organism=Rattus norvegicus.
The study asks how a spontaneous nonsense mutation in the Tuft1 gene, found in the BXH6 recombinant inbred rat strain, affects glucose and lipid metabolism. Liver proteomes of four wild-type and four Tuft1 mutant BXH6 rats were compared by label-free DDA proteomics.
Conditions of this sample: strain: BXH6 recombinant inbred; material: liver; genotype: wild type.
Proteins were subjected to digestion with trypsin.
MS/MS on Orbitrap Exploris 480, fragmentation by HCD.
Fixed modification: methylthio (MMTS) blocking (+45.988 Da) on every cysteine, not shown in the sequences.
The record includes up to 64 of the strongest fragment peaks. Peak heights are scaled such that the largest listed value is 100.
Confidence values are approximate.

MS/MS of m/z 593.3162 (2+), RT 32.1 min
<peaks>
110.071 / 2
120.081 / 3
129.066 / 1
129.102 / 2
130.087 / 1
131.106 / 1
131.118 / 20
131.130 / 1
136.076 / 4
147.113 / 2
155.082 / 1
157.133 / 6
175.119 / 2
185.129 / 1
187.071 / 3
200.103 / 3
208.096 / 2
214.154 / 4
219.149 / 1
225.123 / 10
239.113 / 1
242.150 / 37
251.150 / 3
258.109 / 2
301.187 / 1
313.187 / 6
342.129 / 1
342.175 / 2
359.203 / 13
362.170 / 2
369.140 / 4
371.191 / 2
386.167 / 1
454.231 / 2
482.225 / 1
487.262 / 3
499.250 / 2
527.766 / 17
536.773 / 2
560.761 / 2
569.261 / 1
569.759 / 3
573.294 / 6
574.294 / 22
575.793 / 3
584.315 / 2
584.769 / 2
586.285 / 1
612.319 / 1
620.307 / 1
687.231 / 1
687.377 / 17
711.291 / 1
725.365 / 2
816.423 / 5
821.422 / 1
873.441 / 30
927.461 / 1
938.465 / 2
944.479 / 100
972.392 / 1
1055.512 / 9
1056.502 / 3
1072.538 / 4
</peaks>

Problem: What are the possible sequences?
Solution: IQAGEISQPSR (0.99)

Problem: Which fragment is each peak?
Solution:
- 129.066: AG internal
- 175.119: y(1)
- 187.071: GE internal
- 200.103: QA internal
- 214.154: a(2)
- 225.123: b(2)-NH3
- 242.150: b(2)
- 258.109: AGE internal
- 313.187: b(3)
- 342.175: y(3)-NH3
- 359.203: y(3)
- 371.191: AGEI internal
- 386.167: QAGE internal
- 482.225: b(5)-NH3
- 487.262: y(4)
- 499.250: b(5)
- 527.766: y(10)-H2O 2+
- 536.773: y(10) 2+
- 574.294: y(5)
- 584.315: prec-H2O 2+
- 687.377: y(6)
- 816.423: y(7)
- 873.441: y(8)
- 944.479: y(9)
- 1055.512: y(10)-NH3
- 1072.538: y(10)

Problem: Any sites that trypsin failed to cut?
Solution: No missed sites.

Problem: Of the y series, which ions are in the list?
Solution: y1, y3, y4, y5, y6, y7, y8, y9 and y10.

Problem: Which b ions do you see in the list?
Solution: b2, b3 and b5.